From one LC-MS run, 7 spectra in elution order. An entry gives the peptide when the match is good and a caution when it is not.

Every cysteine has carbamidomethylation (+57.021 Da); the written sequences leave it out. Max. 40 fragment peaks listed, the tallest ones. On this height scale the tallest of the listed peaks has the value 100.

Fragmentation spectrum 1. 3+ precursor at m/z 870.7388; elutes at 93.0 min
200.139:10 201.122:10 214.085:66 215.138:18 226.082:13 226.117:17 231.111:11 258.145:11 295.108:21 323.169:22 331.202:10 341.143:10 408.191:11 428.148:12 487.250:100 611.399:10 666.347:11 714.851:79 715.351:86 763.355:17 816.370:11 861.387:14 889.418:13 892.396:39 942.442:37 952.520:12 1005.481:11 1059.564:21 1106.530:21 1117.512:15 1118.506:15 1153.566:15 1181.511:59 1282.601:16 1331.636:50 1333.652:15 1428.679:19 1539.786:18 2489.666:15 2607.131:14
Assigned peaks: 215.138 -> int(TL), 226.117 -> int(PQ), 231.111 -> b2-CH4SO, 258.145 -> y2-H2O, 295.108 -> b2, 323.169 -> int(PPQ), 341.143 -> int(EPN), 408.191 -> b3, 487.250 -> y4, 714.851 -> y12++, 715.351 -> y12++ isotope, 763.355 -> y6, 892.396 -> y7, 1005.481 -> y8, 1106.530 -> y9, 1117.512 -> b11-CH4SO, 1118.506 -> b11-CH4SO isotope, 1181.511 -> b11, 1331.636 -> y11, 1428.679 -> y12
Ranked matches: {"FM[Oxidation]LDDSKDAAAPPQTLEFEPNEK picked at isotope +1": 0.90}

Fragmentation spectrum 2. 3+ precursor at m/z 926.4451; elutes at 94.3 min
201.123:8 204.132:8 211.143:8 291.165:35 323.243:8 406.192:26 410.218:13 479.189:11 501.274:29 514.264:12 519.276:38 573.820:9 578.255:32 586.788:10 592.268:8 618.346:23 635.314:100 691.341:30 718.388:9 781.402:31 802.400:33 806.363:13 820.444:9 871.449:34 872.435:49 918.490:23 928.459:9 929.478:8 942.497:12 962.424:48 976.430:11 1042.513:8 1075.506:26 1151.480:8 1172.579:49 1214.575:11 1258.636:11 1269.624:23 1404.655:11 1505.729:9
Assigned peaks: 204.132 -> y2, 211.143 -> b2-NH3, 291.165 -> y3, 323.243 -> b3-H2O, 406.192 -> y4, 410.218 -> b7++, 479.189 -> int(PDEH), 501.274 -> y5-H2O, 519.276 -> y5, 573.820 -> b10++, 578.255 -> int(PDEHV), 618.346 -> y6, 691.341 -> int(PDEHVI), 781.402 -> y7, 802.400 -> b7-NH3, 806.363 -> y15-H2O++, 918.490 -> b8, 928.459 -> y8, 1042.513 -> y9, 1214.575 -> y11
Ranked matches: {"KVLPDEHVIDQGDDGDNFYVIDSGK picked at isotope +2": 0.98}

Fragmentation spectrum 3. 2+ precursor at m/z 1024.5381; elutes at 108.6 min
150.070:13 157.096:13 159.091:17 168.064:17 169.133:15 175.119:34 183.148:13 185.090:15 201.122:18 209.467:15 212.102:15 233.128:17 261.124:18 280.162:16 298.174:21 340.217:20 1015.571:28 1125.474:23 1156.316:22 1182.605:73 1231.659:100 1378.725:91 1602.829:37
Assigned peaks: 157.096 -> a2, 175.119 -> y1, 185.090 -> b2, 280.162 -> b3-H2O, 298.174 -> b3, 1015.571 -> y9, 1231.659 -> y11, 1378.725 -> y12, 1602.829 -> y14
Ranked matches: {"SPIFSHFSETLNGLQTIR picked at isotope +1": 0.90}

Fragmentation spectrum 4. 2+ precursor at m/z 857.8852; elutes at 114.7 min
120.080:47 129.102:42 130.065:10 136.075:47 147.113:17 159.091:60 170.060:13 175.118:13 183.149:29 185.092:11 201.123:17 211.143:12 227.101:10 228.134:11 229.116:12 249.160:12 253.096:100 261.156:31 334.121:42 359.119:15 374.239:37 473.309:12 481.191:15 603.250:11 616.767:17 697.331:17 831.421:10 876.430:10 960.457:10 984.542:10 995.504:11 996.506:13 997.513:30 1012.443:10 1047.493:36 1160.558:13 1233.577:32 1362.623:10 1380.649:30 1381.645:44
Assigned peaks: 120.080 -> imm F, 129.102 -> y1-H2O, 147.113 -> y1, 159.091 -> imm W, 228.134 -> int(LN), 261.156 -> y2, 334.121 -> b2, 359.119 -> int(NED), 374.239 -> y3, 473.309 -> y4, 481.191 -> b3, 831.421 -> y7, 960.457 -> y8, 1047.493 -> y9, 1233.577 -> y10, 1362.623 -> y11-H2O, 1380.649 -> y11, 1381.645 -> y11 isotope
Ranked matches: {"WM[Oxidation]FWSENEDVLNK picked at isotope +1": 0.98}

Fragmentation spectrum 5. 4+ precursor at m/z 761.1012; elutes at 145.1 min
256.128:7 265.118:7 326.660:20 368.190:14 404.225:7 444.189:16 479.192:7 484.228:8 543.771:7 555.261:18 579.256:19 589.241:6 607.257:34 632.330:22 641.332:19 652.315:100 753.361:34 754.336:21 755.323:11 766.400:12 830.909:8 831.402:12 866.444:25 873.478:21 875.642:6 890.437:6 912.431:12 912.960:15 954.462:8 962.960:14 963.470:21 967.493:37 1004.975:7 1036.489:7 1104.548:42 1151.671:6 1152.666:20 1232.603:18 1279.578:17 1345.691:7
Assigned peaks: 256.128 -> int(PAS), 265.118 -> int(TY), 326.660 -> y6++, 444.189 -> int(PASGM), 479.192 -> int(YEW), 484.228 -> y4, 543.771 -> y10-H2O++, 555.261 -> y5, 652.315 -> y6, 753.361 -> y7, 830.909 -> y14++, 866.444 -> y8, 912.431 -> y15++, 954.462 -> y16-NH3++, 962.960 -> y16++, 963.470 -> y16++ isotope, 967.493 -> y9, 1036.489 -> y17++, 1104.548 -> y10, 1232.603 -> y11, 1345.691 -> y12
Ranked matches: {"DVPASGMYFM[Oxidation]TYEWLQHTLTPAGHDR picked at isotope +2": 0.80, "DVPASGM[Oxidation]YFMTYEWLQHTLTPAGHDR picked at isotope +2": 0.15}

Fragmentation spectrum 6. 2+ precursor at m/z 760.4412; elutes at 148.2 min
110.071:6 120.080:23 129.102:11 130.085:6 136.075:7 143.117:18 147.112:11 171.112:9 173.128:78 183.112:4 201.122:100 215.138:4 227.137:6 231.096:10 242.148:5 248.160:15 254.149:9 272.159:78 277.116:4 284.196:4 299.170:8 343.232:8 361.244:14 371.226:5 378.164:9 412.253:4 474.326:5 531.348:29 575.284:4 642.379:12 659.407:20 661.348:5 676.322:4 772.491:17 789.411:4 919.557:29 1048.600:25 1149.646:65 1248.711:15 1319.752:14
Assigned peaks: 120.080 -> imm F, 129.102 -> y1-H2O, 130.085 -> y1-NH3, 143.117 -> int(AV-CO), 147.112 -> y1, 171.112 -> int(AV), 173.128 -> a2, 183.112 -> b2-H2O, 201.122 -> b2, 215.138 -> int(LT), 231.096 -> int(TE), 242.148 -> int(IQ), 248.160 -> y2, 254.149 -> b3-H2O, 272.159 -> b3, 277.116 -> int(EF), 284.196 -> int(LAV), 299.170 -> int(IQG), 343.232 -> y3-H2O, 361.244 -> y3, 371.226 -> b4, 378.164 -> int(TEF), 412.253 -> int(IQGL), 474.326 -> y4, 531.348 -> y5, 642.379 -> y6-NH3, 659.407 -> y6, 772.491 -> y7, 919.557 -> y8, 1048.600 -> y9, 1149.646 -> y10, 1248.711 -> y11, 1319.752 -> y12
Ranked matches: {"SLAVTEFIQGLLTK": 0.99}

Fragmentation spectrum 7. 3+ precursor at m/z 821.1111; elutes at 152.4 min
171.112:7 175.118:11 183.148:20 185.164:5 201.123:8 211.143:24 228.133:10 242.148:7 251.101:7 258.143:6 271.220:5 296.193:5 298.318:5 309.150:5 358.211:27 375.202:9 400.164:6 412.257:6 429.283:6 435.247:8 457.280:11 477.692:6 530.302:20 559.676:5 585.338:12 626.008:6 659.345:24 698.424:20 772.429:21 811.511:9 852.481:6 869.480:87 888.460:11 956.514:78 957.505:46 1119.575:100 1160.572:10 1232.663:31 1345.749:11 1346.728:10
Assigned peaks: 171.112 -> b2, 175.118 -> y1, 183.148 -> int(IP-CO), 201.123 -> int(LS), 211.143 -> int(IP), 228.133 -> int(VQ), 242.148 -> int(QL), 251.101 -> int(YS), 258.143 -> b3, 358.211 -> int(PLF), 375.202 -> int(FVQ), 400.164 -> b4-H2O, 435.247 -> y7++, 457.280 -> int(PLFV), 530.302 -> y4, 585.338 -> int(PLFVQ), 659.345 -> y5, 698.424 -> int(PLFVQL), 772.429 -> y6, 869.480 -> y7, 888.460 -> b8, 956.514 -> y8, 1119.575 -> y9, 1232.663 -> y10, 1345.749 -> y11
Ranked matches: {"GLSCIPLFVQLLYSPIENIQR picked at isotope +1": 0.50, "GLSCIPLFVQ[Deamidated]LLYSPIENIQR": 0.50}

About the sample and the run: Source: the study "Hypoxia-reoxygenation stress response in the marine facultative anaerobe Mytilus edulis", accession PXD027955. The sample is from Mytilus edulis. Recorded for this sample: material: digestive gland mitochondria; extract: phosphoprotein enrichment; treatment: hypoxia-reoxygenation (10 min anoxia, 15 min reoxygenation). Cleaved with trypsin. Spectrometer: Q Exactive.